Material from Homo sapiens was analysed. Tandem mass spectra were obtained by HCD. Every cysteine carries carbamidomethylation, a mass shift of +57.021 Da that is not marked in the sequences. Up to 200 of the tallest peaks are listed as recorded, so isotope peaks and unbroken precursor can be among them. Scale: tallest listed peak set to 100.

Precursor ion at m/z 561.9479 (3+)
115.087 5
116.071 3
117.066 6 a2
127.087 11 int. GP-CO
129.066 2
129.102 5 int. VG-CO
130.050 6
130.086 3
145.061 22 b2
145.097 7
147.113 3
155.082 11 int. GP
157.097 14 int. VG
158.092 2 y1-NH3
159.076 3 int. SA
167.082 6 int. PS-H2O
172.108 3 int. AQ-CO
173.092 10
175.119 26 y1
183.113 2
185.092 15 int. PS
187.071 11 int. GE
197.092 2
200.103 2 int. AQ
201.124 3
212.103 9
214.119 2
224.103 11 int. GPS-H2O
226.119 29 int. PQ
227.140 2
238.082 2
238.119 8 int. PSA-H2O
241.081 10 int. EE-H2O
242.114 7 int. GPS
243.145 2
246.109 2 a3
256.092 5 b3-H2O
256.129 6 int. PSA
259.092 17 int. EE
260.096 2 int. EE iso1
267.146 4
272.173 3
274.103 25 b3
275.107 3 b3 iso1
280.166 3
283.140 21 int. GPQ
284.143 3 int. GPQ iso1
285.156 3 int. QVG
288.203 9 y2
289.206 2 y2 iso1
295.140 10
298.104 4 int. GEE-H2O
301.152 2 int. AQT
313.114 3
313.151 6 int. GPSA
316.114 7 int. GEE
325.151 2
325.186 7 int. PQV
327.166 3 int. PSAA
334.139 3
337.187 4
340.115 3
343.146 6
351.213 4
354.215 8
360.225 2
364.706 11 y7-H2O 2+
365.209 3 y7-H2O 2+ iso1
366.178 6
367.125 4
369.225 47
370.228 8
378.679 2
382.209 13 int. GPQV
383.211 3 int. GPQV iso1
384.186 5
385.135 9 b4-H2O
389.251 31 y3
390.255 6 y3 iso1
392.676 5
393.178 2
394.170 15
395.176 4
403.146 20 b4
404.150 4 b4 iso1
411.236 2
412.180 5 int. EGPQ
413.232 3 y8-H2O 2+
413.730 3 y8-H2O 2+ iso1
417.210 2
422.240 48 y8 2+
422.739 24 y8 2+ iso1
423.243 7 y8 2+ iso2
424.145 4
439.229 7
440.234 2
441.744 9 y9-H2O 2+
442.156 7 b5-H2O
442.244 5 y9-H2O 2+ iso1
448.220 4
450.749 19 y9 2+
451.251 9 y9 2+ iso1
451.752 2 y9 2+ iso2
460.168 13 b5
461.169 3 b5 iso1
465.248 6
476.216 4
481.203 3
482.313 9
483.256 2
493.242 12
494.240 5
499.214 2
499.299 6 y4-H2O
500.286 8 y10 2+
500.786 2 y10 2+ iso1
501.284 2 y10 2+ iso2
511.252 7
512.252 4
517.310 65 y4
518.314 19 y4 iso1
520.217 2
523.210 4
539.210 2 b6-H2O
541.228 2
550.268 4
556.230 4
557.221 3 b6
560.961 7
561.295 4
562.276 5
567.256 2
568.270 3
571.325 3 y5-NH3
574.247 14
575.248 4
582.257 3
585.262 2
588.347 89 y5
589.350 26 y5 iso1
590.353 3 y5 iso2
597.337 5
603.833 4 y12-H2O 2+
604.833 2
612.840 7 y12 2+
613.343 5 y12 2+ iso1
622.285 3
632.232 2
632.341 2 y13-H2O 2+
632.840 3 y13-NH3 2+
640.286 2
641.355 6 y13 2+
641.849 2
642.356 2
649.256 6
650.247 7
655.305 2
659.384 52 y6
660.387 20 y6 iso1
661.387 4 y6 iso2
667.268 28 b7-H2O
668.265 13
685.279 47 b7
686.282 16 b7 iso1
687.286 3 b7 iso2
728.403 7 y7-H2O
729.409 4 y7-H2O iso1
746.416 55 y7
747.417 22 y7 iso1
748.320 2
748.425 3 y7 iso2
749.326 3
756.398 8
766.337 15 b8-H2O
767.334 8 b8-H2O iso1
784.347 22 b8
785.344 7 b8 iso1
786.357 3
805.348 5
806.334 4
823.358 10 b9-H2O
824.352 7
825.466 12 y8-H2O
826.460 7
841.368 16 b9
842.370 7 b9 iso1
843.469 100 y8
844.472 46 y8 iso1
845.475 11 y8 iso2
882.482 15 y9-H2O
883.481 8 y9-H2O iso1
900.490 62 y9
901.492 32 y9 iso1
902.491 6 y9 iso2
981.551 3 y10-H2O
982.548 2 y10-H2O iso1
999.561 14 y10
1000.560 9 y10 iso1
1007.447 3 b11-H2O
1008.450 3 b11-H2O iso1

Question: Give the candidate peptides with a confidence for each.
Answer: SGEEGPQVGPSAAQTLR
Probability: 0.99